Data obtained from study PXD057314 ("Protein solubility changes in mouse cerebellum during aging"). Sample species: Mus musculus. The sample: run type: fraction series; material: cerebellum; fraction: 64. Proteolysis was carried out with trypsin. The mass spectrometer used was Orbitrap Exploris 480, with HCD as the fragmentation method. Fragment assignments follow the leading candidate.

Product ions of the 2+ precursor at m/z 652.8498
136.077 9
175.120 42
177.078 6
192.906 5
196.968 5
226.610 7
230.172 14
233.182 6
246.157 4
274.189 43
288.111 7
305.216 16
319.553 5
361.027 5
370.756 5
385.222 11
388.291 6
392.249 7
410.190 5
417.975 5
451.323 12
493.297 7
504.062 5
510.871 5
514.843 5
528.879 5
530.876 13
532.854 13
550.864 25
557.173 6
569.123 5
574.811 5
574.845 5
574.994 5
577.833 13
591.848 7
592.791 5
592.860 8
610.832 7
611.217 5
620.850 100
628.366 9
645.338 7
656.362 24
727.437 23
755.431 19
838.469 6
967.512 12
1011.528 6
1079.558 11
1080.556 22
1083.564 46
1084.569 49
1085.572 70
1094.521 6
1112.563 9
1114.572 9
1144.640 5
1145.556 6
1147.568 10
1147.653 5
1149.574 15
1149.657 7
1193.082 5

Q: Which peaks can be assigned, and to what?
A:
mz,ion
175.120,y1 +R
274.189,y2 +V
392.249,b1 +[+304.2071]-S
493.297,b2 +T
656.362,b3 +Y
755.431,b4 +V
385.222,y3-H2O
838.469,b5-CH4SO
967.512,b6-CH4SO
1112.563,b7-H2O
628.366,a3
727.437,a4
620.850,p-CH4SO++
136.077,immonium Y
305.216,cleaved tag

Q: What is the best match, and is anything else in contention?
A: [+304.2071]-STYVM[+15.9949]EVR
Estimated confidence: 99%

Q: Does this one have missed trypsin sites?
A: No missed sites.

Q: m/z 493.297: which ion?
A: m/z: 493.297 | Ion: b2 | Description: the first 2 residues (ST), charge 1+

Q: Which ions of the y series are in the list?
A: y1 and y2.

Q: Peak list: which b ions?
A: b1, b2, b3 and b4.